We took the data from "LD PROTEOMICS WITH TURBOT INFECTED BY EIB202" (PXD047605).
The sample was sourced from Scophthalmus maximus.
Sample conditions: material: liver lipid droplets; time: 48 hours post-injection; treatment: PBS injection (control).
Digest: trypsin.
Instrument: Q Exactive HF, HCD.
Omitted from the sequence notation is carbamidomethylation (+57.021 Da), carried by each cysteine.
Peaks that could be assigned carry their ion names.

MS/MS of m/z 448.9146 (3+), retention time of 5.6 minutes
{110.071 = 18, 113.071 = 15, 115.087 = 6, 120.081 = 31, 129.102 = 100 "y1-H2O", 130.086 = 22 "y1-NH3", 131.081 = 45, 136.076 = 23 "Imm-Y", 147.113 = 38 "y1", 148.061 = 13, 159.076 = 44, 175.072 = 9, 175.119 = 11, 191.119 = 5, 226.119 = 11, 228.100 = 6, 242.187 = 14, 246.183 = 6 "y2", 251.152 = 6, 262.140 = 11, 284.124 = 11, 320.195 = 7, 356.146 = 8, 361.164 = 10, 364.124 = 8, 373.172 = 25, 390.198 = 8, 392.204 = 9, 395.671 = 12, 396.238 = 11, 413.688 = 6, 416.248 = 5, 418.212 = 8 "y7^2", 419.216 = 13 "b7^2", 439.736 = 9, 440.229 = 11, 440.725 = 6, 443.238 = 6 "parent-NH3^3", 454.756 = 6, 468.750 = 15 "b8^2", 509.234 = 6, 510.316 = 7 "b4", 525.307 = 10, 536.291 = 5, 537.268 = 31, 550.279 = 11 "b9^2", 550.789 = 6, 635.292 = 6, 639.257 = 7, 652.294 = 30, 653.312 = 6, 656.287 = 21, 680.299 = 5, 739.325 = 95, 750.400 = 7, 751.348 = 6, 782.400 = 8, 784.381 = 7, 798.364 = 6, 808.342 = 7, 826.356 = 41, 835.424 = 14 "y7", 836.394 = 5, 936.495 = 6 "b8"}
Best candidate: RKPQPDDVYVK [0.99]
Modified residues: none | Theoretical neutral mass: 1343.7197 Da | Intensity explained: 27% | Observed mass: 1343.722 Da | Stretches of unproven order: R1-Q4, P5-D7
Probably mixed in: ASSDFQDK (2+), giving b2 159.08, y2 262.14, y3 390.20, y4 537.27, y5 652.29, y6 739.33, y7 826.36